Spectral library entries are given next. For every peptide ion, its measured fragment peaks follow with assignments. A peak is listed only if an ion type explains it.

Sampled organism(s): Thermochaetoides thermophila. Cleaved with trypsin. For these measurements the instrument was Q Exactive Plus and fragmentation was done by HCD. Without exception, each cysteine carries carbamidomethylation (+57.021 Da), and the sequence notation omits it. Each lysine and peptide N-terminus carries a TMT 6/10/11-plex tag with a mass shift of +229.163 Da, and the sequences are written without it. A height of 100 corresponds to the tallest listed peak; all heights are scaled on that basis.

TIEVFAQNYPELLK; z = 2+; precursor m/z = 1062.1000
120.080,"14.87" [Imm-F]
230.169,"100.00" [tag ion]
331.217,"22.92" [b1]
376.274,"86.80" [y1]
444.299,"24.55" [b2]
489.358,"15.90" [y2]
573.344,"63.15" [b3]
602.443,"16.93" [y3]
672.411,"43.37" [b4]
819.479,"38.20" [b5]
828.537,"73.60" [y5]
890.516,"28.21" [b6]
991.604,"20.06" [y6]
1018.581,"24.18" [b7]
1105.639,"14.90" [y7]
1132.617,"30.91" [b8]
1295.673,"18.53" [b9]
1304.745,"16.03" [y9]
1451.794,"17.29" [y10]
Probability: 0.90

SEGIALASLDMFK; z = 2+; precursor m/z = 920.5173
230.170,"87.09" [tag ion]
289.207,"7.18" [a1]
317.201,"22.48" [b1]
376.275,"59.04" [y1]
418.249,"12.37" [a2]
446.244,"39.49" [b2]
503.265,"41.99" [b3]
523.343,"33.22" [y2]
588.354,"40.10" [a4]
616.349,"69.90" [b4]
654.384,"100.00" [y3]
659.393,"6.88" [a5]
687.386,"93.10" [b5]
769.411,"32.34" [y4]
772.476,"7.60" [a6]
800.471,"71.81" [b6]
871.508,"51.40" [b7]
882.496,"21.16" [y5]
911.512,"34.46" [precursor-H2O 2+]
940.528,"8.74" [b8-H2O]
958.538,"23.77" [b8]
969.526,"55.22" [y6]
1040.563,"64.21" [y7]
1053.614,"10.13" [b9-H2O]
1071.623,"7.29" [b9]
1153.646,"35.97" [y8]
1186.650,"72.23" [b10]
1224.683,"52.14" [y9]
1317.693,"14.11" [b11]
1337.772,"7.58" [y10]
1394.790,"19.93" [y11]
1464.754,"9.12" [b12]
Probability: 0.99